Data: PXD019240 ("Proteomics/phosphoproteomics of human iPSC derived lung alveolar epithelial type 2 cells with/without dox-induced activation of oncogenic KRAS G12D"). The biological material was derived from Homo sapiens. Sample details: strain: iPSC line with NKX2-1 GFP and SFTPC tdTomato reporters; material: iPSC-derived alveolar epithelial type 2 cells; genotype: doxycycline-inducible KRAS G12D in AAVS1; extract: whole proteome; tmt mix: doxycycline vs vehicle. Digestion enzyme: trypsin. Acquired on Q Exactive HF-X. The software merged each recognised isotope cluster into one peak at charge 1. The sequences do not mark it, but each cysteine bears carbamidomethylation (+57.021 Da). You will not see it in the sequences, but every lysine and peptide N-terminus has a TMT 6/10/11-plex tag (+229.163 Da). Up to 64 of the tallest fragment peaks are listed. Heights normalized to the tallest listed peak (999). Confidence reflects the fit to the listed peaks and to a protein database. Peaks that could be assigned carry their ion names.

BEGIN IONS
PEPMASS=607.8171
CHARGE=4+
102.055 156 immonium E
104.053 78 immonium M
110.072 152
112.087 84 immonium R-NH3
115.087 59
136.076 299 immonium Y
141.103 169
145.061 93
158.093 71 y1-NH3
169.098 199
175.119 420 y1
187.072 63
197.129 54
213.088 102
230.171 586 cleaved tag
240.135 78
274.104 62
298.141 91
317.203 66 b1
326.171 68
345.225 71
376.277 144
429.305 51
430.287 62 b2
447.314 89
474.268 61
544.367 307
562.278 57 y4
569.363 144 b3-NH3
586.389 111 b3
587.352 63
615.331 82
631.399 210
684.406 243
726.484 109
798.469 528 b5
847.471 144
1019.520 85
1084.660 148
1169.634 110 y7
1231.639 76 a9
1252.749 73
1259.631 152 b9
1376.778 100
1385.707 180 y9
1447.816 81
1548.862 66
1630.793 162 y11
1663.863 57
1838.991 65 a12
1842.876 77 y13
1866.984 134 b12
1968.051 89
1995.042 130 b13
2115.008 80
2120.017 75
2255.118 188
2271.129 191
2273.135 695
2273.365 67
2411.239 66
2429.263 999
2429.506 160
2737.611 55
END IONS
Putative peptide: SIRPDNMSEYSKQMQR (confidence 99%)
Modified residues: only the fixed ones
Molecular formula: C96[13C]8H172N28[15N]2O32S2
Calculated mass: 2427.2404 Da
Precursor mass error: -0.5 ppm
Matched intensity: 38%
Cleavages seen: 9 of 15
Precursor neutral mass: 2427.239 Da
Stretches of unproven order: P4-D5, N6-M7, S8-E9, Y10-K12, M14-Q15